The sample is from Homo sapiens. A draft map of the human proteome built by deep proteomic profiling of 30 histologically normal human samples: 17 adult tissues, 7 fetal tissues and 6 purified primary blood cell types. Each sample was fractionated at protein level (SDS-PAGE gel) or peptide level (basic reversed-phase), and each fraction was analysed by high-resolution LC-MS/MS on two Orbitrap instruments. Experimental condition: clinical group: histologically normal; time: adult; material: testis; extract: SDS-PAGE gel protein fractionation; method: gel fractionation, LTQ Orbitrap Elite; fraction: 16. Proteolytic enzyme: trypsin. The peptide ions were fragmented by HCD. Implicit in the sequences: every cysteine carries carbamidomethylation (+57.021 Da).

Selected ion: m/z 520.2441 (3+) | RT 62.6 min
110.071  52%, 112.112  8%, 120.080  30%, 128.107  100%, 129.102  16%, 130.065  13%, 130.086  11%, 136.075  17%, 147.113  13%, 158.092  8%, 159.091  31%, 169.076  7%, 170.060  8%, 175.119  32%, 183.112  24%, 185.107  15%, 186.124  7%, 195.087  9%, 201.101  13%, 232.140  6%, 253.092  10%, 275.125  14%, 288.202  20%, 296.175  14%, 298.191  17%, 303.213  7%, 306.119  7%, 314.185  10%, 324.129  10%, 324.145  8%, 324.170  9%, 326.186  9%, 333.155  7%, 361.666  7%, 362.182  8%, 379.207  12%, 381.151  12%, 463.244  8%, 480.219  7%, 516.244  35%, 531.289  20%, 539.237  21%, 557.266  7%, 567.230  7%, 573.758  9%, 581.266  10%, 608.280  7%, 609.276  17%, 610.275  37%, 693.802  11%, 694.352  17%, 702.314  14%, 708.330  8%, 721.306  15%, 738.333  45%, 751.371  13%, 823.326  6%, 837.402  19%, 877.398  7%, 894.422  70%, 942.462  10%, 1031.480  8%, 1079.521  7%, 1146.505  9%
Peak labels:
110.071	imm H
120.080	imm F
128.107	a1
158.092	y1-NH3
159.091	imm W
175.119	y1
195.087	int(HG)
232.140	y2
253.092	int(DH)
314.185	a2
324.129	int(ADH)
324.170	b2-H2O
333.155	b5²⁺
361.666	b6²⁺
362.182	y3-NH3
379.207	y3
381.151	int(ADHG)
516.244	y9²⁺
539.237	y4
573.758	y10²⁺
609.276	y11²⁺
610.275	y5
693.802	y12-NH3²⁺
702.314	y12²⁺
721.306	y6-NH3
738.333	y6
837.402	y7
877.398	y8-NH3
894.422	y8
1031.480	y9
1146.505	y10
Ranking:
1) (ac)-LWADHGVQACFGR: 99%
Calculated mass: 1557.7147 Da
Error: -2.7 ppm
Source protein: Guanine nucleotide-binding protein G(i) subunit alpha-2 (GNAI2, P04899)
Organism: Homo sapiens
Precursor neutral mass: 1557.710 Da
Order not shown by the fragments: none